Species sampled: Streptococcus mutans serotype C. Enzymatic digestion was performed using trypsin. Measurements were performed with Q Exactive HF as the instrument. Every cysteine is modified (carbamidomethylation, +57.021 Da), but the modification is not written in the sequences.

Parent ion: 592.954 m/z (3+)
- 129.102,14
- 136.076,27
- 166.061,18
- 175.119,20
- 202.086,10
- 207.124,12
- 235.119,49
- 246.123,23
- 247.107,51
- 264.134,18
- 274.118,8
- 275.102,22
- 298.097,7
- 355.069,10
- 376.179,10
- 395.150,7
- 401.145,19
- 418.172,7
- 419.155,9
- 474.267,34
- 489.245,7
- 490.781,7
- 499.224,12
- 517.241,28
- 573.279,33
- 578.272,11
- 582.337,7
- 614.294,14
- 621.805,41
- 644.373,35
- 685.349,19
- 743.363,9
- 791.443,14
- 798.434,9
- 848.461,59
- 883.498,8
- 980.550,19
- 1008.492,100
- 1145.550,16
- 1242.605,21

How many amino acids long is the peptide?
The peptide is 16 residues long.

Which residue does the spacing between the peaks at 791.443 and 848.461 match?
Peak-to-peak difference 57.018; matches glycine (G), residue mass 57.021.

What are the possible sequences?
QYGSVPHCGFGLGLER
ID confidence: 0.99

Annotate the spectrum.
136.076 [imm Y] | 175.119 [y1] | 207.124 [int PH-CO] | 235.119 [int PH] | 264.134 [a2] | 274.118 [b2-H2O] | 275.102 [b2-NH3] | 298.097 [int HC] | 376.179 [b7-H2O²⁺] | 395.150 [int PHC] | 418.172 [b4-H2O] | 419.155 [b4-NH3] | 474.267 [y4] | 517.241 [b5-H2O] | 573.279 [y10²⁺] | 614.294 [b6-H2O] | 621.805 [y11²⁺] | 644.373 [y6] | 743.363 [y14²⁺] | 791.443 [y7] | 848.461 [y8] | 1008.492 [y9] | 1145.550 [y10] | 1242.605 [y11]